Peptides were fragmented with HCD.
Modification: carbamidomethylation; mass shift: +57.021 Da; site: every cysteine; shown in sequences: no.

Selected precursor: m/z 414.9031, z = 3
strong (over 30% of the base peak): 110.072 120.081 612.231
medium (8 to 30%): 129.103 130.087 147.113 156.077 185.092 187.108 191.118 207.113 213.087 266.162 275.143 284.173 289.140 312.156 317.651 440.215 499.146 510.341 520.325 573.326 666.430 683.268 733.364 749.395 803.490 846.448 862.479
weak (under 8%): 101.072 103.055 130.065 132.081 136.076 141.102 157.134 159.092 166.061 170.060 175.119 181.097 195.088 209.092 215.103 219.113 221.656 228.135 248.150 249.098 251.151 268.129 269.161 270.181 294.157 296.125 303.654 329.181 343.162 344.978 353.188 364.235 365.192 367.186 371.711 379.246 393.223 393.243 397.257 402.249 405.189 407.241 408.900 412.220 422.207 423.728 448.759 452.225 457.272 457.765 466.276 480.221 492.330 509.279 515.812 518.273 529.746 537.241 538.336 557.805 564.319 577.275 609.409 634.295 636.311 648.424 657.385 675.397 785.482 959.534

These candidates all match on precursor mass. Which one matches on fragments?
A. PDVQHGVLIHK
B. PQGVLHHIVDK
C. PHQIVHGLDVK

The answer is A. Count the b and y ions that match: 23 for A, 2 for B and 3 for C.

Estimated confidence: 0.99
Fragment assignments:
- imm. H, 110.072
- y1-H2O, 129.103
- y1, 147.113
- y1-NH3, 130.087
- y2, 284.173
- b2, 213.087
- y2-H2O, 266.162
- b5++, 289.140
- y10++, 573.326
- b6++, 317.651
- y6, 666.430
- int(DV-CO), 187.108
- b8, 846.448
- b4, 440.215
- a2, 185.092
- b3, 312.156
- b7, 733.364
- y7, 803.490
- y4, 510.341
- y7++, 402.249
- b7++, 367.186
- y10-H2O++, 564.319
- prec-H2O+++, 408.900
- y3, 397.257
- y4-H2O, 492.330
- imm. Q, 101.072
- y8-NH3++, 457.765
- b6, 634.295
- int(HGVL), 407.241
- int(DV), 215.103
- int(IH), 251.151
- int(LIH), 364.235
- b9, 959.534
- b8++, 423.728
- int(GVL), 270.181
- y9++, 515.812
- y5, 609.409
- b5, 577.275
- int(HGV), 294.157
- int(DVQH), 480.221
- int(HG), 195.088
- int(VQ), 228.135
- y3-H2O, 379.246
- a4, 412.220
- int(DVQ), 343.162
- int(VQH), 365.192
- y8++, 466.276
- b4-H2O, 422.207